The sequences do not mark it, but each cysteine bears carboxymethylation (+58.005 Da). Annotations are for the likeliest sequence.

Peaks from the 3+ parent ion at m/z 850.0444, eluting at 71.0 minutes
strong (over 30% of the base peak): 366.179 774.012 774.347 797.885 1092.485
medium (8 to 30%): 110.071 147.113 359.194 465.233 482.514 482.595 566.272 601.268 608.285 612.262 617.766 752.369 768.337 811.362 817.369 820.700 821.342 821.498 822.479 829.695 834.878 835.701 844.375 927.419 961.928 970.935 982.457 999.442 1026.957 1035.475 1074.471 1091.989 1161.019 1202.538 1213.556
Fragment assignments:
- y1 +K, 147.11
- y5, 465.23
- y6 +T, 566.27
- y7 +W, 752.37
- y9 +TE, 982.46
- y11²⁺ +TE[+21.9819], 617.77
- y17²⁺, 927.42
- y18²⁺ +S, 970.94
- y20²⁺ +NQ, 1091.99
- y21³⁺ +H, 774.01
- b3 +VEH, 366.18
- b5 +NQ, 608.29
- b11²⁺, 601.27
- y18-H2O²⁺, 961.93
- parent-NH3³⁺, 844.38
- imm H, 110.07
- y21³⁺+i, 774.35
- y20²⁺+i, 1092.49
Proposed sequence: VEHNQSYSQAGITETEWTSGSSK and a sodium ion in place of a proton (+21.982 Da), position not fixed by the fragments (confidence 0.40)

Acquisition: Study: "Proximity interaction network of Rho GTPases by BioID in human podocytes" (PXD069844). Biological source: Homo sapiens. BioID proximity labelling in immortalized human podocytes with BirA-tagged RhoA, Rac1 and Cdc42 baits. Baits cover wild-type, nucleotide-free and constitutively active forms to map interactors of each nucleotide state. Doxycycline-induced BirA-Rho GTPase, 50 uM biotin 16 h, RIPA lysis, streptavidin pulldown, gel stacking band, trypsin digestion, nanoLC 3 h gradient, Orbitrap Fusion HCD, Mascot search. Enzymatic digestion was performed using trypsin. Instrument used: Orbitrap Fusion.